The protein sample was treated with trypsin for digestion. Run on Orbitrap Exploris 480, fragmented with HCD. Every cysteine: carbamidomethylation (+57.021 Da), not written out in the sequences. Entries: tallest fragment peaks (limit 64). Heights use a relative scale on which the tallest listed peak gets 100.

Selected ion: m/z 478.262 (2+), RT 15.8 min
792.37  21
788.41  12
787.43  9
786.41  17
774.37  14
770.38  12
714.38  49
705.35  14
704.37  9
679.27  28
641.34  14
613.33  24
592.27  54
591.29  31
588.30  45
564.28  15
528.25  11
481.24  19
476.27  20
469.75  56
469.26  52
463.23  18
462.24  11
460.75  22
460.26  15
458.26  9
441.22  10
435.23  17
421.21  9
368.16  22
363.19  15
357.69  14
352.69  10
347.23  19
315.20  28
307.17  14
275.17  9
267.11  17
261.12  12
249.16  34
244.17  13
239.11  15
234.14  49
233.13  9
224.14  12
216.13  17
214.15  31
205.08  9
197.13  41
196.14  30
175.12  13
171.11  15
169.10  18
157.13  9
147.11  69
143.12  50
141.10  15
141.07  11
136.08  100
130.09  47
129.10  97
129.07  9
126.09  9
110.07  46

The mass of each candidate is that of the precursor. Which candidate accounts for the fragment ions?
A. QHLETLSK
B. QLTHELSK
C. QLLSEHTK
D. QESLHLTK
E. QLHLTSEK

The answer is B, QLTHELSK. Count of matched b and y ions: 3 for A, 8 for B, 3 for C, 1 for D and 4 for E.

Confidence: 99%
Annotation: 147.11 [y_1] | 234.14 [y_2] | 347.23 [y_3] | 476.27 [y_4] | 613.33 [y_5] | 307.17 [y_5(2+)] | 714.38 [y_6] | 357.69 [y_6(2+)] | 129.10 [y_1-H2O] | 130.09 [y_1-NH3] | 216.13 [y_2-H2O] | 458.26 [y_4-H2O] | 224.14 [b_2-H2O] | 462.24 [b_4-H2O] | 463.23 [b_4-NH3] | 591.29 [b_5-H2O] | 592.27 [b_5-NH3] | 704.37 [b_6-H2O] | 705.35 [b_6-NH3] | 352.69 [b_6-H2O(2+)] | 214.15 [a_2] | 315.20 [a_3] | 469.26 [prec-H2O(2+)] | 469.75 [prec-NH3(2+)] | 239.11 [TH internal] | 267.11 [HE internal] | 368.16 [THE internal] | 481.24 [LTHE internal] | 110.07 [imm(H)]